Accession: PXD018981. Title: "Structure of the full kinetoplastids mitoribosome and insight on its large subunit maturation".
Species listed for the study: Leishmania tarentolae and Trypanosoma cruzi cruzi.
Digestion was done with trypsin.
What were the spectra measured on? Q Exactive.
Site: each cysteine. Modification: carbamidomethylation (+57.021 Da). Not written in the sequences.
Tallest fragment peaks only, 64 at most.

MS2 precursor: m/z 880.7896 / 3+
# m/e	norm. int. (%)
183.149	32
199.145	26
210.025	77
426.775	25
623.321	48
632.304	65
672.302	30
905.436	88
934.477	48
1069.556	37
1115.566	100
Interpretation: VVDGWDVVKAIEDVPLTTAGEAAER
Confidence: fairly confident
Also possible: none in contention
Elemental formula: C116H186N30O40 | Monoisotopic mass: 2639.3443 Da | Protein match: Cyclophilin-like protein (LtaPh_3632100, A0A640KWL3) | Protein positions: 286-310 | Protein's organism: Leishmania tarentolae | Measured neutral mass: 2639.347 Da
Assigned peaks:
y11: 1115.566
y9: 905.436
y6: 632.304
b6: 672.302
b2: 199.145